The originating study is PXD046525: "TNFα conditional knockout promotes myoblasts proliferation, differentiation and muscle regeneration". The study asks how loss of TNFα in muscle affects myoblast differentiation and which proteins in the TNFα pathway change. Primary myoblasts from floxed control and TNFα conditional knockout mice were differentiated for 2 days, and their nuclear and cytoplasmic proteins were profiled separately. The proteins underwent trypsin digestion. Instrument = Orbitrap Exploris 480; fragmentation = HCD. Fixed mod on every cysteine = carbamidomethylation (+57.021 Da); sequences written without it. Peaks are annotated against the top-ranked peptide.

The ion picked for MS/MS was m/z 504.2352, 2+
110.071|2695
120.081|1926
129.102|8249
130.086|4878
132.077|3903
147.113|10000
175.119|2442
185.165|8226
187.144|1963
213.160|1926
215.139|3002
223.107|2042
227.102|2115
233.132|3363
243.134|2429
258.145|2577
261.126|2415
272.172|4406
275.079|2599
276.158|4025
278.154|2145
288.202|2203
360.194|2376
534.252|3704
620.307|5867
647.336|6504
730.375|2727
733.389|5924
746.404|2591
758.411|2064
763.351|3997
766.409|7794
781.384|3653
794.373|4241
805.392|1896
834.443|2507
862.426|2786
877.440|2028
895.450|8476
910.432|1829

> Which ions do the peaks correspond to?
y1 at 147.113 | y2 at 278.154 | y5 at 620.307 | y6 at 733.389 | b2 at 275.079 | y1-H2O at 129.102 | y1-NH3 at 130.086 | y2-NH3 at 261.126 | y3-NH3 at 360.194

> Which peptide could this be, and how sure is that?
NCIDQVMK (98%)

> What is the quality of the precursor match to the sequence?
The mass error is -1.7 ppm, as the calculated m/z is 504.2361.

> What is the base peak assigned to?
The peak at m/z 147.113 is the ion y1, which here means the last residue (K), charge 1+.

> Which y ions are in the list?
y1, y2, y5 and y6.